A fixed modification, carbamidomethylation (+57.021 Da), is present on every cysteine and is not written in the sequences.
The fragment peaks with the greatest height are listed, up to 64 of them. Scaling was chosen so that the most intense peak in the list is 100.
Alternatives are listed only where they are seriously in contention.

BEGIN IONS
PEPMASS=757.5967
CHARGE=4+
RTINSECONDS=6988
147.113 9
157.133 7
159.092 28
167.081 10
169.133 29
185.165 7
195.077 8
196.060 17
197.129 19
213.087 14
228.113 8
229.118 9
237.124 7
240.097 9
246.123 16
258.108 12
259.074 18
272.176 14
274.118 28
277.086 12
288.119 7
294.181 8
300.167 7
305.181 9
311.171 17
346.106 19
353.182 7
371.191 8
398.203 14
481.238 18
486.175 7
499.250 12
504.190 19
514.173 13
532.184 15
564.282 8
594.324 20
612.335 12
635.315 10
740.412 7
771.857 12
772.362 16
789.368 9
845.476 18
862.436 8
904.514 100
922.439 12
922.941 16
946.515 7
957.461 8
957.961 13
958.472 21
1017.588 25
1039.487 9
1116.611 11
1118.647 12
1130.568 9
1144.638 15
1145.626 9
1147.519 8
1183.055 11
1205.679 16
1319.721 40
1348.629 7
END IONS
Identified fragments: imm. W (159.092), b3-H2O (346.106), b2-H2O (259.074), y17 2+ M+1 (922.941), y14 2+ M+1 (772.362), b4-H2O (532.184), b2-CH4SO (213.087), y18 2+ (957.961), y14 2+ (771.857), y17 2+ (922.439), b2 (277.086), y22 2+ (1183.055), y6 (635.315), y1 (147.113), y3 (305.181), y19 2+ (1039.487), y9 (957.461), y5 (564.282), y21 2+ (1147.519), internal ADT (288.119), y12 (1348.629)
Interpretation: EM(ox)SWIADTYASTIGHYDINAHACVTGK
Probability: 99%
Chemical formula: C131H195N35O44S2
Mass error: +1.3 ppm
Intensity explained: 28%
Bond coverage: 13 of 26
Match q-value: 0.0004
Measured neutral mass: 3026.358 Da
Stretches of unproven order: E1-M2, S3-I5, D7-T8, S11-I13, G14-H15, Y16-I18, N19-H21, C23-V24, T25-G26

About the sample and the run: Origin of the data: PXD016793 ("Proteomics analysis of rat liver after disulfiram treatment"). Taxon: Rattus norvegicus. Sample conditions: strain: Sprague-Dawley; material: liver; treatment: none (standard diet alone); dose: 0 mg/kg body weight; medium: standard diet; time: 12 weeks. Digestion was done with trypsin. Acquired on Q Exactive with HCD.